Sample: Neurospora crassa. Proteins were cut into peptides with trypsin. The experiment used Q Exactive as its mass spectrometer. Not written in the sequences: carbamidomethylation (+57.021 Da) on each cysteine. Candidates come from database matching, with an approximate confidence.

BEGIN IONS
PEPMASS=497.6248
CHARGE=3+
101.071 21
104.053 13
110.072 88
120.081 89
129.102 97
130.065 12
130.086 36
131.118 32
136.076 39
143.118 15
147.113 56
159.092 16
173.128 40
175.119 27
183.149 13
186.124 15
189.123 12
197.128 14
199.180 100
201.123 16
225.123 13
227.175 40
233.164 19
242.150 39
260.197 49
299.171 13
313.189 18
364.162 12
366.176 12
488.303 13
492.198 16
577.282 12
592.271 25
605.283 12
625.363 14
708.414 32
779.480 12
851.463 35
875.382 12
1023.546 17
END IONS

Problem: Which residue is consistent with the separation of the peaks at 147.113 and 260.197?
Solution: The residue mass of leucine or isoleucine (L/I) is 113.084, which matches the gap of 113.084.

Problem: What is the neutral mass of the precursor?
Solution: 1489.853 Da, i.e. (m/z − 1.00728) × 3.

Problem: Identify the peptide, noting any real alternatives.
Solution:
#1 ILLQATPEHIDLK: secure

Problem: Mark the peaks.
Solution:
- 147.113: y(1)+
- 260.197: y(2)+
- 488.303: y(4)+
- 625.363: y(5)+
- 313.189: y(5)++
- 851.463: y(7)+
- 1023.546: y(9)+
- 227.175: b(2)+
- 129.102: y(1)-H2O+
- 130.086: y(1)-NH3+
- 199.180: a(2)+
- 364.162: internal PEH
- 366.176: internal HID
- 592.271: internal PEHID
- 101.071: imm Q
- 110.072: imm H

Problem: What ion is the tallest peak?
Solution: m/z 199.180 is assigned as a(2)+, that is, the first 2 residues (IL), charge 1+, minus CO.

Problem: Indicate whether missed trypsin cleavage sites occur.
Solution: The peptide contains none.

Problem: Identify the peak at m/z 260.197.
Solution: m/z 260.197 is due to y(2)+, that is, the last 2 residues (LK), charge 1+.

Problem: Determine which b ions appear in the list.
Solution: b2.